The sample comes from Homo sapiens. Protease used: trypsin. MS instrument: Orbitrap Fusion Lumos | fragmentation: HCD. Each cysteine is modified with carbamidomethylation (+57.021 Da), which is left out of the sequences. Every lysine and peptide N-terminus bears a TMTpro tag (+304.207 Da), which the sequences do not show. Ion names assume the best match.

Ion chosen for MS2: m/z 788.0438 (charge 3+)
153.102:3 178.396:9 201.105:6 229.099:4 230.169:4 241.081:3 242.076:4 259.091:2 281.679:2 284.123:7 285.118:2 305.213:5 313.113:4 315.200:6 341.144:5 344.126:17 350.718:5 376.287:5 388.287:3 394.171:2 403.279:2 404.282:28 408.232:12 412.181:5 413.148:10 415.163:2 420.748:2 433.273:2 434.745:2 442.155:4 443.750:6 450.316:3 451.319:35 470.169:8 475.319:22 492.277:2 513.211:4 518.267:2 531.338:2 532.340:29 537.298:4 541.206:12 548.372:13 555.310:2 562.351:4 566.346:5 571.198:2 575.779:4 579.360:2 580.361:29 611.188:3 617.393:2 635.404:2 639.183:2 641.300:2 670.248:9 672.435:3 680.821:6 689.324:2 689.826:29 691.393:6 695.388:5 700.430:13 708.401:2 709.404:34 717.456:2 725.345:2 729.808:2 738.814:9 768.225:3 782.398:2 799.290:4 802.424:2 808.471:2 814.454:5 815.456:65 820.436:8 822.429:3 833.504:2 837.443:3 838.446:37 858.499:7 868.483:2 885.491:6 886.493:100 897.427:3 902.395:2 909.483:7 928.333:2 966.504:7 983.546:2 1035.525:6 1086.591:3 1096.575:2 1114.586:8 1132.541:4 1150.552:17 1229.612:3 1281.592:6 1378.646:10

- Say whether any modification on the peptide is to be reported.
  The answer is yes: phosphorylation on S11.

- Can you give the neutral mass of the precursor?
  The expression (m/z − 1.00728) × 3 evaluates to 2361.110 Da.

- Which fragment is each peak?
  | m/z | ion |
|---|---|
| 451.319 | y1 |
| 580.361 | y2 |
| 709.404 | y3 |
| 838.446 | y4 |
| 909.483 | y5 |
| 966.504 | y6 |
| 738.814 | y10++ |
| 404.282 | b1 |
| 475.319 | b2 |
| 532.340 | b3 |
| 700.430 | b5 |
| 815.456 | b6 |
| 886.493 | b7 |
| 983.546 | b8 |
| 1114.586 | b9 |
| 1229.612 | b10 |
| 562.351 | y2-H2O |
| 281.679 | y2-H2O++ |
| 691.393 | y3-H2O |
| 820.436 | y4-H2O |
| 1035.525 | y7-H3PO4 |
| 518.267 | y7-H3PO4++ |
| 1150.552 | y8-H3PO4 |
| 575.779 | y8-H3PO4++ |
| 1281.592 | y9-H3PO4 |
| 641.300 | y9-H3PO4++ |
| 1378.646 | y10-H3PO4 |
| 689.826 | y10-H3PO4++ |
| 729.808 | y10-H2O++ |
| 725.345 | y11-H3PO4++ |
| 868.483 | b7-H2O |
| 1096.575 | b9-H2O |
| 376.287 | a1 |
| 672.435 | a5 |
| 858.499 | a7 |
| 1086.591 | a9 |
| 201.105 | int(PM-CO) |
| 229.099 | int(PM) |
| 241.081 | int(EE-H2O) |
| 259.091 | int(EE) |
| 284.123 | int(PAD) |
| 341.144 | int(GPAD) |
| 344.126 | int(PMD) |
| 415.163 | int(DAPM) |
| 639.183 | int(PMDS(+79.97)GA) |
| 305.213 | tag ion |

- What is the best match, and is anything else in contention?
  VAGPADAPMDS(+79.97)GAEEEK (0.99)

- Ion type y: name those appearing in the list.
  y1, y2, y3, y4, y5, y6 and y10.